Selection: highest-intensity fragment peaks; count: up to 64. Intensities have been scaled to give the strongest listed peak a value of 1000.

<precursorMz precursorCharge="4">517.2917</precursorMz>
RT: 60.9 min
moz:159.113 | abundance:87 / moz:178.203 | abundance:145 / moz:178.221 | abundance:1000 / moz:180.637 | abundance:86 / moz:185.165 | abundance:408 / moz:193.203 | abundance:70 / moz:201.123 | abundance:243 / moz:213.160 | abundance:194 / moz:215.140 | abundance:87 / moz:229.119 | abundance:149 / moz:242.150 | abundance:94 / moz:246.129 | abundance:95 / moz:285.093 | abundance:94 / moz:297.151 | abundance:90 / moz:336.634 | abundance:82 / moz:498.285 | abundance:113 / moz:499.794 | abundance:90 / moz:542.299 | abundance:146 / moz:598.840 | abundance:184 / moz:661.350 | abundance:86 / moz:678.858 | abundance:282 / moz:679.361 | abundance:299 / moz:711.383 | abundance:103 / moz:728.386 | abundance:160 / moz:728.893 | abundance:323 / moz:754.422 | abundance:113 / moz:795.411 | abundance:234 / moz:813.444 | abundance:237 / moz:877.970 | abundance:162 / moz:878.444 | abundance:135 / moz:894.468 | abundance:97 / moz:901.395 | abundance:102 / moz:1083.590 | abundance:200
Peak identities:
- 754.422: y5
- 1083.590: y7
- 542.299: y7^2+
- 598.840: y8^2+
- 678.858: y9^2+
- 728.386: y10^2+
- 813.444: y12^2+
- 877.970: y13^2+
- 213.160: b2
- 185.165: a2
- 679.361: y9^2+ isotope
Putative peptide: VLVEGIVC[Carbamidomethyl]ISK[GG]K[GG]HLDK (confidence 75%); or VLVEGIVC[Carbamidomethyl]ISK[GG]KHLDK[GG] (confidence 10%)
Same sequence; the site is what is uncertain.
Species: Homo sapiens
Measured neutral mass: 2065.138 Da

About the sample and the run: Material from Homo sapiens was analysed. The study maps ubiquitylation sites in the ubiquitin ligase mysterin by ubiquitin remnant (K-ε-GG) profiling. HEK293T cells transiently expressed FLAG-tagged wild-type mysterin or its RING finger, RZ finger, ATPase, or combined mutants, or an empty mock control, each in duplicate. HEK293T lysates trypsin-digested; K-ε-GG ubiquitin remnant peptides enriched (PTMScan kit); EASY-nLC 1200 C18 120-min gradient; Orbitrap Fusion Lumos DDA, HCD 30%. Sample details: strain: HEK293T; material: cells; genotype: mysterin wild type overexpression; extract: K-ε-GG ubiquitin remnant peptide enrichment. The digest was prepared with trypsin. The mass spectrometer used was Orbitrap Fusion Lumos, with HCD as the fragmentation method.